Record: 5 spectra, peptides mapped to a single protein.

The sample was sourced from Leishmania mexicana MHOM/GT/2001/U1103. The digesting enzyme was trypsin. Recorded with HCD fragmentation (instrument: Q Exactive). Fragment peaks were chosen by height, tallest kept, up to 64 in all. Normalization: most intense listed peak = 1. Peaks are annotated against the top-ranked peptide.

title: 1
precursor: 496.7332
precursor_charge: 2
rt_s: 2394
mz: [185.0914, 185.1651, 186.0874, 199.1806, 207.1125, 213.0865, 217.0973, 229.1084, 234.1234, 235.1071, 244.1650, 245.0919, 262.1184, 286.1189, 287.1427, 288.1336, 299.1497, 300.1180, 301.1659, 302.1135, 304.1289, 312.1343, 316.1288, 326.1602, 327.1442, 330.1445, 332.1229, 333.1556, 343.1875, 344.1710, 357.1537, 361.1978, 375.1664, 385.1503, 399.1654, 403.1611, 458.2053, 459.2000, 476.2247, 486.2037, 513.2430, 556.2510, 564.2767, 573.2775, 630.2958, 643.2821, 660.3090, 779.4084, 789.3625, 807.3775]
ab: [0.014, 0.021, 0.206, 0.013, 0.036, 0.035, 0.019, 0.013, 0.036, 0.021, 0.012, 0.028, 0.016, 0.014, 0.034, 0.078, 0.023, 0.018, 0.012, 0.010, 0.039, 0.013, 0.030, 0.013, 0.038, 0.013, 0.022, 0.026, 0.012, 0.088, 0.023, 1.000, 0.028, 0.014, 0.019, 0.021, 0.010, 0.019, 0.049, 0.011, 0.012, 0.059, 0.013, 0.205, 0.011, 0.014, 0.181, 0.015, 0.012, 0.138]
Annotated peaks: 185.0914 = int SP, 186.0874 = b2, 207.1125 = int FS-CO, 213.0865 = int PD, 217.0973 = int FS-H2O, 234.1234 = int NF-CO, 235.1071 = int FS, 262.1184 = int NF, 287.1427 = y4²⁺, 300.1180 = int SPD, 302.1135 = int DW, 316.1288 = b3-NH3, 333.1556 = b3, 343.1875 = y2-H2O, 344.1710 = y2-NH3, 361.1978 = y2, 399.1654 = int PDW, 403.1611 = b4-NH3, 459.2000 = y3-NH3, 476.2247 = y3, 556.2510 = y4-NH3, 573.2775 = y4, 643.2821 = y5-NH3, 660.3090 = y5, 789.3625 = y6-H2O, 807.3775 = y6
Proposed peptide: ANFSPDWR
Probability: 99%

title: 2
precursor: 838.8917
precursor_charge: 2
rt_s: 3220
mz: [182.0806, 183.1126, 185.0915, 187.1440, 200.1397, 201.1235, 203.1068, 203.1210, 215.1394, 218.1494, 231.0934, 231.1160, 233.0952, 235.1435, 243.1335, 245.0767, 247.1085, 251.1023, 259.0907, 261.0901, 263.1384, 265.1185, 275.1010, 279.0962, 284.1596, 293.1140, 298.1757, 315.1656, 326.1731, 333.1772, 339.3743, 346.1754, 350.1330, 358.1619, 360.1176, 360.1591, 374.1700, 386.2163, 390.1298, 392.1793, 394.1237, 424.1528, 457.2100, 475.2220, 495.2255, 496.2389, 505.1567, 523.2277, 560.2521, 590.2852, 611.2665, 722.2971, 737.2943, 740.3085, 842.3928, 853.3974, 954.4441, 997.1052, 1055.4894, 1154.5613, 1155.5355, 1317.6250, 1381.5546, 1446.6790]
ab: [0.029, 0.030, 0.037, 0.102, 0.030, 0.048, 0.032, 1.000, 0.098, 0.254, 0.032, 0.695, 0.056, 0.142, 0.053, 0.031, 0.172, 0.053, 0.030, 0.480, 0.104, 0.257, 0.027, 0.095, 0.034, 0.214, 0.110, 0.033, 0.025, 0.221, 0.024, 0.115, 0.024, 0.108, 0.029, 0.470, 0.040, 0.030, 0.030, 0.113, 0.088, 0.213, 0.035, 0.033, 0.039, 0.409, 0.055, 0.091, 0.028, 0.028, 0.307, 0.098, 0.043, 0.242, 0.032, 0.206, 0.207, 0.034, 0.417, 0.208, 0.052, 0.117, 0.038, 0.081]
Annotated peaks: 187.1440 = int TL-CO, 200.1397 = y2-H2O, 201.1235 = y2-NH3, 203.1210 = a2, 215.1394 = int TL, 218.1494 = y2, 231.1160 = b2, 233.0952 = int ME-CO, 235.1435 = int YV-CO, 243.1335 = int LE, 245.0767 = int ED, 251.1023 = int DY-CO, 261.0901 = int ME, 263.1384 = int YV, 265.1185 = int EY-CO, 275.1010 = int EY-H2O, 279.0962 = int DY, 293.1140 = int EY, 315.1656 = y3-H2O, 333.1772 = y3, 350.1330 = int YDA, 358.1619 = int LED, 360.1591 = b3, 374.1700 = int EYV-H2O, 392.1793 = int EYV, 394.1237 = int DYD, 424.1528 = int MEY, 495.2255 = a4, 496.2389 = y4, 523.2277 = b4, 611.2665 = y5, 722.2971 = y6-H2O, 740.3085 = y6, 853.3974 = y7, 954.4441 = y8, 1055.4894 = y9, 1154.5613 = y10, 1317.6250 = y11, 1446.6790 = y12
Proposed peptide: VMEYVTTLEDYDAK
Probability: 99%

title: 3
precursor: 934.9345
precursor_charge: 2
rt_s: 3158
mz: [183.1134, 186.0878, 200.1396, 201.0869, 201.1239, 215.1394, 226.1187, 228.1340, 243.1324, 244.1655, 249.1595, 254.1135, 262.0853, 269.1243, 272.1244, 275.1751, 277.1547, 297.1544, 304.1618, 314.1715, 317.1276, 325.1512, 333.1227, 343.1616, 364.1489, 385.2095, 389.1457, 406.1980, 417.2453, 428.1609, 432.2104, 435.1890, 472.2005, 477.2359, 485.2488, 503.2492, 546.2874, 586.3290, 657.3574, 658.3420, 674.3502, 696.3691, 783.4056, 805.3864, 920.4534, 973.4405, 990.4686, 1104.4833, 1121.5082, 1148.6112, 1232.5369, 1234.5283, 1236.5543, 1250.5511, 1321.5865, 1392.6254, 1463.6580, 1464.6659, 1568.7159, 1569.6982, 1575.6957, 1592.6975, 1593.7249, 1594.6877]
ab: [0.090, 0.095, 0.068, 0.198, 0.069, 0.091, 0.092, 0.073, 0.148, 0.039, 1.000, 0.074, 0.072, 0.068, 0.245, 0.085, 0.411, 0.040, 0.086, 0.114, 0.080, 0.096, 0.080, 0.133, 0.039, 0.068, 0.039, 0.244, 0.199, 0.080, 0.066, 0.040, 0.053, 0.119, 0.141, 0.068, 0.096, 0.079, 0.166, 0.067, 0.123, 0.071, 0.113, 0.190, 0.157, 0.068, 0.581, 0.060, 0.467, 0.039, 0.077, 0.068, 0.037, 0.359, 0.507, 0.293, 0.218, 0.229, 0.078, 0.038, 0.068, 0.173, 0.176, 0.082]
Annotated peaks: 186.0878 = int GQ, 201.0869 = int EA, 215.1394 = int IE-CO, 243.1324 = int IE, 249.1595 = a2, 254.1135 = int EAA-H2O, 272.1244 = int EAA, 277.1547 = b2, 304.1618 = y2, 314.1715 = int IEA, 317.1276 = int MGQ, 343.1616 = int EAAA, 385.2095 = int IEAA, 406.1980 = b3, 417.2453 = y3, 477.2359 = b4, 546.2874 = y4, 674.3502 = y5, 805.3864 = y6, 973.4405 = y8-NH3, 990.4686 = y8, 1104.4833 = y9-NH3, 1121.5082 = y9, 1232.5369 = y10-H2O, 1250.5511 = y10, 1321.5865 = y11, 1392.6254 = y12, 1463.6580 = y13, 1464.6659 = y13 13C, 1592.6975 = y14
Proposed peptide: YIEAAAEMGQMQELER
Probability: 99%

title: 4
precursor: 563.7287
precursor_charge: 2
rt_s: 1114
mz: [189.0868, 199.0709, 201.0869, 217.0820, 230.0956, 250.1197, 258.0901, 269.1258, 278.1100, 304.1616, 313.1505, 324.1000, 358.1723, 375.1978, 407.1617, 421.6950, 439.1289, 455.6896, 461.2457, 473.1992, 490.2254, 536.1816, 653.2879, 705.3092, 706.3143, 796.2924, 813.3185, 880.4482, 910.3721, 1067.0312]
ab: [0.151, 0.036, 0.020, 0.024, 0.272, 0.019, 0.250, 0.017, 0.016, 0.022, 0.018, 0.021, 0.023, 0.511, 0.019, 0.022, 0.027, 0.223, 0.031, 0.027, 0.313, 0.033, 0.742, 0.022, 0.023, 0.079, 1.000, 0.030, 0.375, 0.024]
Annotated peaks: 189.0868 = a2, 199.0709 = b2-H2O, 201.0869 = int AE, 217.0820 = b2, 230.0956 = int PC[Carbamidomethyl]-CO, 258.0901 = int PC[Carbamidomethyl], 304.1616 = y2, 324.1000 = int C[Carbamidomethyl]Y, 358.1723 = y3-NH3, 375.1978 = y3, 407.1617 = y6²⁺, 439.1289 = int C[Carbamidomethyl]YD, 455.6896 = y7²⁺, 473.1992 = y4-NH3, 490.2254 = y4, 536.1816 = int PC[Carbamidomethyl]YD, 653.2879 = y5, 796.2924 = y6-NH3, 813.3185 = y6, 910.3721 = y7
Proposed peptide: ESPC[Carbamidomethyl]YDAER
Probability: 99%

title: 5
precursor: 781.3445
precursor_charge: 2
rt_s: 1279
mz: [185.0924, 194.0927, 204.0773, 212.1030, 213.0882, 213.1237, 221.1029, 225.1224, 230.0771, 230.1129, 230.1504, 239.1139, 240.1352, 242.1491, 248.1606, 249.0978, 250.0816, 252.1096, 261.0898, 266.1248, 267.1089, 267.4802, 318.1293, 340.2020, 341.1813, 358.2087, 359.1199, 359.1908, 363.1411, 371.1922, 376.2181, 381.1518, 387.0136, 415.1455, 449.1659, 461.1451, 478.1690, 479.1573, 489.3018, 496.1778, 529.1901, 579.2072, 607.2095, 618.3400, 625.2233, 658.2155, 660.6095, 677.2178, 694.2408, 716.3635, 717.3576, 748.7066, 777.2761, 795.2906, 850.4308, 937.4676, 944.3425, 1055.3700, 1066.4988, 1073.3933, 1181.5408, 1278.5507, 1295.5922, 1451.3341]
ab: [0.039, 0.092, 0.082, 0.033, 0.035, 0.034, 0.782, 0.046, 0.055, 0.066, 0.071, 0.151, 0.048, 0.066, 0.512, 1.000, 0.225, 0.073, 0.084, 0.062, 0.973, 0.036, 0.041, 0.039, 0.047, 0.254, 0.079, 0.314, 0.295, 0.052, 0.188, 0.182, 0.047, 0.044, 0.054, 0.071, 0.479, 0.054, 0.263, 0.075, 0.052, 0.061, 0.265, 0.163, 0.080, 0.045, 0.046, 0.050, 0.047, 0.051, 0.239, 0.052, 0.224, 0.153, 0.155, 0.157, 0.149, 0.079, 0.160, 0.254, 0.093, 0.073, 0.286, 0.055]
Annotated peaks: 212.1030 = int QT-H2O, 230.0771 = int ND, 230.1129 = int QT, 230.1504 = y2-H2O, 239.1139 = a2, 242.1491 = int LQ, 248.1606 = y2, 249.0978 = b2-H2O, 252.1096 = int HN, 261.0898 = int ME, 267.1089 = b2, 318.1293 = int EST, 358.2087 = y3-H2O, 359.1199 = int NDE, 359.1908 = y3-NH3, 363.1411 = b3-H2O, 371.1922 = int ELQ, 376.2181 = y3, 381.1518 = b3, 478.1690 = b4-H2O, 479.1573 = b4-NH3, 489.3018 = y4, 496.1778 = b4, 607.2095 = b5-H2O, 618.3400 = y5, 625.2233 = b5, 694.2408 = b6-H2O, 795.2906 = b7-H2O, 850.4308 = y7, 937.4676 = y8, 944.3425 = b8, 1055.3700 = b9-H2O, 1066.4988 = y9, 1073.3933 = b9, 1181.5408 = y10, 1278.5507 = y11-NH3, 1295.5922 = y11
Proposed peptide: EHNDESTMELQTK
Probability: 99%

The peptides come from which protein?
Clathrin heavy chain (LMXM_36_1630, E9AST4).